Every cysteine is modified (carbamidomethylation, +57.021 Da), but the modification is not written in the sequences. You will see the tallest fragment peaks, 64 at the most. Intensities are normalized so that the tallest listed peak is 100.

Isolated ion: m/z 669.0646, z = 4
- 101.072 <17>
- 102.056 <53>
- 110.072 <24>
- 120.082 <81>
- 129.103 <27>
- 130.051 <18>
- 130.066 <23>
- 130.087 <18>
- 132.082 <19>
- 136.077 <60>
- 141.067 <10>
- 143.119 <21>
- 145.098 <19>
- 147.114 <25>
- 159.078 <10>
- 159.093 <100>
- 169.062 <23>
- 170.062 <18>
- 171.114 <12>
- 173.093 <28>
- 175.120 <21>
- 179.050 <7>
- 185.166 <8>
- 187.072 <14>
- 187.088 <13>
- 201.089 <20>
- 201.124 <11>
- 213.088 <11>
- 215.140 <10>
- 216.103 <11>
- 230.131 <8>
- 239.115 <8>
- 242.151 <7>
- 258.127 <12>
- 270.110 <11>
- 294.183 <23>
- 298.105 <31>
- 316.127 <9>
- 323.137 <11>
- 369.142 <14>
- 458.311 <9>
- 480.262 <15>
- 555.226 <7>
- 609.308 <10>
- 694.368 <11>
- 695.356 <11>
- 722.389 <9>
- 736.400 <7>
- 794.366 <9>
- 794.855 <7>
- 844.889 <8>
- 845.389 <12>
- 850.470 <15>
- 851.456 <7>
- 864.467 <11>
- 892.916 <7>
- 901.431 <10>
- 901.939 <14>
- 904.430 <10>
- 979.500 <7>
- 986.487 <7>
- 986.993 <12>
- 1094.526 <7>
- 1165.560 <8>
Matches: {"EGEAWEAVLTHTFNSEQLEWFK with a sodium ion in place of a proton (+21.982 Da); the site is not settled": 0.40, "anything else": 0.60}
Neutral mass: 2672.229 Da
What each peak is:
  159.093 imm(W)
  120.082 imm(F)
  102.056 a(1)
  298.105 b(3)-18
  173.093 int(EA-28)
  129.103 y(1)-18
  147.114 y(1)
  110.072 imm(H)
  294.183 y(2)
  169.062 b(2)-18
  143.119 int(AV-28)
  201.089 int(EA)
  130.087 y(1)-17
  101.072 imm(Q)
  480.262 y(3)
  187.072 b(2)
  901.939 y(14)(2+) isotope
  369.142 b(4)-18
  986.993 y(16)(2+) isotope
  171.114 int(AV)
  258.127 int(AW)
  845.389 y(13)(2+) isotope
  159.078 a(2)
  609.308 y(4)
  215.140 int(LT)
  901.431 y(14)(2+)
  722.389 y(5)
  794.366 y(12)(2+)
  230.131 int(AW-28)
  239.115 int(TH)
  844.889 y(13)(2+)
  892.916 y(14)-17(2+)
  555.226 b(5)-18
  986.487 y(16)(2+)
  242.151 int(QL)

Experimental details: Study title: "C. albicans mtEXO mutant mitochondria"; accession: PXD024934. The sample was taken from Candida albicans. Sample details: material: isolated mitochondria; extract: FASP trypsin digest. The protein sample was treated with trypsin for digestion. Acquired on LTQ Orbitrap Elite with HCD.